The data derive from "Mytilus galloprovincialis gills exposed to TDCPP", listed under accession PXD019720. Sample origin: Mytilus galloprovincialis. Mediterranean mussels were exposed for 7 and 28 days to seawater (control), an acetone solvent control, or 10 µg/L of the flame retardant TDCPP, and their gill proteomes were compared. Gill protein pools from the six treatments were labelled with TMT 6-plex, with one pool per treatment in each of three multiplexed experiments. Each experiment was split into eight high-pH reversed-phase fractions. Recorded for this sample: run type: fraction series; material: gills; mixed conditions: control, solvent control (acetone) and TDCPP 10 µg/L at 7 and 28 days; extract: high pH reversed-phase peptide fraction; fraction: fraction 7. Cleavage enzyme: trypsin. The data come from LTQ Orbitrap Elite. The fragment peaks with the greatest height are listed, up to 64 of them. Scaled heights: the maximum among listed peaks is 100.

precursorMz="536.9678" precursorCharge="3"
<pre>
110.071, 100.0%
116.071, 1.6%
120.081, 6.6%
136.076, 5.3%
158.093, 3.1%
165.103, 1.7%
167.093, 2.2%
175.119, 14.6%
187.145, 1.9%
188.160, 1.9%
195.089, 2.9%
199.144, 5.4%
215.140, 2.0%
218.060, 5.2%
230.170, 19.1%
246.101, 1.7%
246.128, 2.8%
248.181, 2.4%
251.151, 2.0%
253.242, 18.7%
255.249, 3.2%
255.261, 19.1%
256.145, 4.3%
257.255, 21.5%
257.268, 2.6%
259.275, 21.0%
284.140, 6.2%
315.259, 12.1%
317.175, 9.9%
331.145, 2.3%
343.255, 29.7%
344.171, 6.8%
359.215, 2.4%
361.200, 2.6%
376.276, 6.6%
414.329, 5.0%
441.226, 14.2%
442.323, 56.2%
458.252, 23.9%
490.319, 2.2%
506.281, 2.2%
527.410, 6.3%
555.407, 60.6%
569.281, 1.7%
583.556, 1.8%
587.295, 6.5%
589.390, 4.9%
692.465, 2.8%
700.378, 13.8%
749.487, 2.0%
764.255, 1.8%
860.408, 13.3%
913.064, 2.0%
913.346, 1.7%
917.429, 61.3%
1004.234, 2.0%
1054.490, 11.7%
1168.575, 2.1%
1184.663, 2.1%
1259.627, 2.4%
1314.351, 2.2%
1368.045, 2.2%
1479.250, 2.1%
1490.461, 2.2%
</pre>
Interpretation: (tmt)-IVLHGC(cam)LEPWR 99%
PTMs: a TMT 6/10/11-plex tag on the N-terminus and carbamidomethylation on C6 | Chemical formula: C71[13C]4H118N19[15N]O17S | Mass error: +0.4 ppm | Intensity explained: 74% | Bond coverage: 10 of 10 | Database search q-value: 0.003 | Neutral mass: 1607.882 Da | Order not fixed by the main ion series: none
What each peak is:
<pre>
110.071, 100.0% Imm-H
116.071, 1.6% unassigned
120.081, 6.6% unassigned
136.076, 5.3% unassigned
158.093, 3.1% y1-NH3
165.103, 1.7% unassigned
167.093, 2.2% internal-HG-CO
175.119, 14.6% y1
187.145, 1.9% unassigned
188.160, 1.9% unassigned
195.089, 2.9% internal-HG
199.144, 5.4% unassigned
215.140, 2.0% unassigned
218.060, 5.2% internal-GC(cam)
230.170, 19.1% intact tag
246.101, 1.7% unassigned
246.128, 2.8% unassigned
248.181, 2.4% unassigned
251.151, 2.0% internal-LH
253.242, 18.7% unassigned
255.249, 3.2% unassigned
255.261, 19.1% unassigned
256.145, 4.3% internal-PW-CO
257.255, 21.5% unassigned
257.268, 2.6% unassigned
259.275, 21.0% unassigned
284.140, 6.2% internal-PW
315.259, 12.1% a1
317.175, 9.9% unassigned
331.145, 2.3% internal-GC(cam)L
343.255, 29.7% b1
344.171, 6.8% y2-NH3
359.215, 2.4% unassigned
361.200, 2.6% y2
376.276, 6.6% unassigned
414.329, 5.0% a2
441.226, 14.2% y3-NH3
442.323, 56.2% b2
458.252, 23.9% y3
490.319, 2.2% unassigned
506.281, 2.2% unassigned
527.410, 6.3% a3
555.407, 60.6% b3
569.281, 1.7% y4-H2O
583.556, 1.8% unassigned
587.295, 6.5% y4
589.390, 4.9% unassigned
692.465, 2.8% b4
700.378, 13.8% y5
749.487, 2.0% b5
764.255, 1.8% unassigned
860.408, 13.3% y6
913.064, 2.0% unassigned
913.346, 1.7% unassigned
917.429, 61.3% y7
1004.234, 2.0% unassigned
1054.490, 11.7% y8
1168.575, 2.1% unassigned
1184.663, 2.1% unassigned
1259.627, 2.4% unassigned
1314.351, 2.2% unassigned
1368.045, 2.2% unassigned
1479.250, 2.1% unassigned
1490.461, 2.2% unassigned
</pre>